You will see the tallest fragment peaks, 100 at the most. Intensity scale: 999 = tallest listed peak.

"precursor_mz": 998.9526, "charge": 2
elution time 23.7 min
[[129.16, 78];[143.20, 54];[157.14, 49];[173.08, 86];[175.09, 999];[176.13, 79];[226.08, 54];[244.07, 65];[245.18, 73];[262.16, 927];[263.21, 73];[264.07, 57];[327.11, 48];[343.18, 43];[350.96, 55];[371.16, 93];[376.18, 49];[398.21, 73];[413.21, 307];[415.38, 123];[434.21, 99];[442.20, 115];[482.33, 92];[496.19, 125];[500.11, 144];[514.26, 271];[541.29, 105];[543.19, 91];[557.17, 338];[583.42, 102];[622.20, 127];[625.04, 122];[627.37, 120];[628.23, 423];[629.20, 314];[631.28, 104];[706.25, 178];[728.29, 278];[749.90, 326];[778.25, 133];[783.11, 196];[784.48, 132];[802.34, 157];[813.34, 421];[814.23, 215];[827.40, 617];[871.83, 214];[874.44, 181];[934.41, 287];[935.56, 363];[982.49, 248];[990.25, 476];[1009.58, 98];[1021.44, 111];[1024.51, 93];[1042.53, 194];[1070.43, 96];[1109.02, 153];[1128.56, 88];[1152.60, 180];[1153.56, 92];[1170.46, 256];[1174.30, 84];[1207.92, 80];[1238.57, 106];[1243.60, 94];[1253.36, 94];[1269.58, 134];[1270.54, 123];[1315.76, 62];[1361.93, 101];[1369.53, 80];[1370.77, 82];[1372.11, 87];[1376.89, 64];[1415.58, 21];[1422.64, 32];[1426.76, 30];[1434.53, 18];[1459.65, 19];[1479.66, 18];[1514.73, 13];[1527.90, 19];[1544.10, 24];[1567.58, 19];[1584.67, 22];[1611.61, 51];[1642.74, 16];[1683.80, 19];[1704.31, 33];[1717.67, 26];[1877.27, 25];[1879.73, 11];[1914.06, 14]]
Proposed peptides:
#1 DGNKVDVVGATQGQAGSC[Trioxidation]SR - highly likely
Modifications: trioxidation on C18; Elemental formula: C76H129N27O34S; Theoretical neutral mass: 1995.8916 Da; Intensity explained: 51%; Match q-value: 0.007; Protein: Eukaryotic translation initiation factor 4B (Eif4b, Q8BGD9); Protein's organism: Mus musculus; Order not shown by the fragments: D1-G2, N3-K4, D6-V7, G9-A10, T11-Q12, G13-Q14
Fragment ions:
  175.09 y1
  262.16 y2
  827.40 b8
  990.25 prec-H2O++
  628.23 y6
  813.34 y8
  557.17 y5
  413.21 y3
  728.29 b7
  514.26 b5
  1170.46 y12
  814.23 y8 isotope
  1042.53 y10
  500.11 y4
  1269.58 y13
  496.19 b5-H2O
  1270.54 y13 isotope
  415.38 b4
  173.08 b2
  1369.53 b14
  245.18 y2-NH3
  398.21 b4-NH3
  244.07 y2-H2O
  157.14 y1-H2O
  1422.64 b15-H2O
  1717.67 b18-H2O
  1584.67 b17
  1479.66 b16-H2O

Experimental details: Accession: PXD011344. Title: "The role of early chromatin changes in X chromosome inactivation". The sample derives from Mus musculus. Sample details: strain: TX1072 female embryonic stem cell line or derived clone; material: embryonic stem cell nuclear extract; extract: anti-FLAG immunoprecipitation, on-bead digest. The protease used was trypsin. Acquisition: HCD on Orbitrap Fusion. Fragments were measured at unit resolution, so match them within 0.5 m/z.